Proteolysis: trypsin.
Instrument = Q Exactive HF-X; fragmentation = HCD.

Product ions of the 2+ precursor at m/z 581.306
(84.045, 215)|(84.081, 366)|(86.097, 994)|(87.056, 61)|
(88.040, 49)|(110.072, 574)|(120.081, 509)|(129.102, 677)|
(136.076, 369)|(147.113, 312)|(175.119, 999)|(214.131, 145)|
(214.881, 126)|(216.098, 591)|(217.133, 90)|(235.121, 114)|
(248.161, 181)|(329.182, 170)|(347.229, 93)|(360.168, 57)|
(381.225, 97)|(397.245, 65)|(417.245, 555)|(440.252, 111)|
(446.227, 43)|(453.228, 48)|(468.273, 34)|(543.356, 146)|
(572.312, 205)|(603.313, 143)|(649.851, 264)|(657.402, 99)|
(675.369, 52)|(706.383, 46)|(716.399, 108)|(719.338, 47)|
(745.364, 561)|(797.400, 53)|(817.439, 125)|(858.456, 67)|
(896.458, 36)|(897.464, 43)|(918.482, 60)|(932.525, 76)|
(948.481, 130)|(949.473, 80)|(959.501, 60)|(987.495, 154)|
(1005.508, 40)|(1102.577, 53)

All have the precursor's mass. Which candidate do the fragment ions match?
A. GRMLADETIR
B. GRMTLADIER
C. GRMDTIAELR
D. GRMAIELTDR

Result: B, GRMTLADIER. Series b and y, matched ions: 5 for A, 11 for B, 7 for C and 5 for D.

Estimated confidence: 99%
Explained peaks: {"84.045": "imm E-H2O", "86.097": "imm L/I", "88.040": "imm D", "175.119": "y1", "214.131": "b2", "417.245": "y3", "446.227": "b4", "603.313": "y5", "716.399": "y6", "745.364": "b7", "817.439": "y7", "858.456": "b8", "948.481": "y8", "959.501": "a9", "987.495": "b9"}